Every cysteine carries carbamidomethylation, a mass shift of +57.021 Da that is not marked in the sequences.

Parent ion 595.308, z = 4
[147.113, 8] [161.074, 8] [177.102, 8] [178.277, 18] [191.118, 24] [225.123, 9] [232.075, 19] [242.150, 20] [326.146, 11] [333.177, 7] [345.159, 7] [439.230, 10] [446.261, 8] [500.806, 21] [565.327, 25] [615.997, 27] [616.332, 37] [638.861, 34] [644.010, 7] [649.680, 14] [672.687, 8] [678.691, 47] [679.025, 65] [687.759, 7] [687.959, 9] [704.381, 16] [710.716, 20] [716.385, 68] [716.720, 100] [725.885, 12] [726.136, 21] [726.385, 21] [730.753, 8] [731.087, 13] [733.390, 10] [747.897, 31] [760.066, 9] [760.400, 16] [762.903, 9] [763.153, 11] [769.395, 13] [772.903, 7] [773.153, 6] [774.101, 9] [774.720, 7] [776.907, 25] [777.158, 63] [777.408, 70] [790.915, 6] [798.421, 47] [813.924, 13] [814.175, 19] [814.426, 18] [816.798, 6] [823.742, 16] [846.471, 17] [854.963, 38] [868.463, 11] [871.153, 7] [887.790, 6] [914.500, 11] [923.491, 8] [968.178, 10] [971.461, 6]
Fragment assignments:
y1 +K	147.113
y8^2	500.806
y9^2 +E	565.327
y10^2 +F	638.861
y11^2 +M	704.381
y12^2 +S	747.897
y13^2 +T	798.421
y14^2 +L	854.963
y15^2 +H	923.491
y15^3	615.997
y16^3 +T	649.680
y17^3 +S	678.691
y18^3 +L	716.385
y19^3 +M	760.066
b2 +(+43.01)-GM	232.075
b3 +L	345.159
b9	971.461
internal STH	326.146
internal LSTH	439.230
y15^3 13C	616.332
y17^3 13C	679.025
y18^3 13C	716.720
y19^3 13C	760.400
Possible identities:
  (+43.01)-GMLSTHLTSMFEYLAPPRRK 80%

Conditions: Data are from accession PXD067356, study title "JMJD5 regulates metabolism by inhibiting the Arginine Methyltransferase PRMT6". Organisms in this study: Homo sapiens and Mus musculus. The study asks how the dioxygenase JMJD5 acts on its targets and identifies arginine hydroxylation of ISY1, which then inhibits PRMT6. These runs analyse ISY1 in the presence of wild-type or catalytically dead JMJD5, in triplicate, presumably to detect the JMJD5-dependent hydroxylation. Sample details: genotype: JMJD5 catalytically dead mutant. Protease for the digest: trypsin. Fragment spectra were generated by HCD and measured on Orbitrap Fusion Lumos.